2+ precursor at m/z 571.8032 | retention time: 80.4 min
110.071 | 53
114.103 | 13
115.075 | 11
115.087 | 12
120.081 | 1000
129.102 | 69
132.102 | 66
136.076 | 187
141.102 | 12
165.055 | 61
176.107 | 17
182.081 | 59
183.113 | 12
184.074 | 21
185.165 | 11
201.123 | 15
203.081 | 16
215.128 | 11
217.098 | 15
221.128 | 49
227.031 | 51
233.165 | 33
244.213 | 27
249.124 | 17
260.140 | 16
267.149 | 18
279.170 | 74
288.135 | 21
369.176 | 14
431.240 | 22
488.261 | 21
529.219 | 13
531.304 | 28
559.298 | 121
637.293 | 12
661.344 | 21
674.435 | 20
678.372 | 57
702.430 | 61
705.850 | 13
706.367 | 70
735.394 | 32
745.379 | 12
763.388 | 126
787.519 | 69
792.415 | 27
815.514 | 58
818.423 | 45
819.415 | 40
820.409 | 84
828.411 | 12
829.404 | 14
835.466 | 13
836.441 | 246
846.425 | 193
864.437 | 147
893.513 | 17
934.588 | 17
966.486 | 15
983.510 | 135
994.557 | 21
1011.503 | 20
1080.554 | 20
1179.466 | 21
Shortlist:
#1 RPSFAFGTFL 99%
Mods: none
Elemental formula: C56H79N13O13
Calculated mass: 1141.5920 Da
Error: -0.2 ppm
Matched intensity: 63%
Organism: Homo sapiens
Order taken from the database: R1-F4
Matched peaks: 120.081: F immonium, 132.102: y1, 221.128: internal-TF-CO, 249.124: internal-TF, 279.170: y2, 488.261: b4, 531.304: a5, 559.298: b5, 678.372: a6, 706.367: b6, 735.394: a7, 745.379: b7-H2O, 763.388: b7, 836.441: a8, 846.425: b8-H2O, 864.437: b8, 983.510: a9, 1011.503: b9

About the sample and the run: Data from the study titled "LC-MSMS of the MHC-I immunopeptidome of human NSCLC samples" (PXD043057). The sample is from Homo sapiens. Sample details: material: lung tumor tissue; clinical group: non-small cell lung carcinoma; extract: MHC class I immunoprecipitation (W6/32), eluted peptides. There was no protease digestion in this experiment. The measurements were made on orbitrap.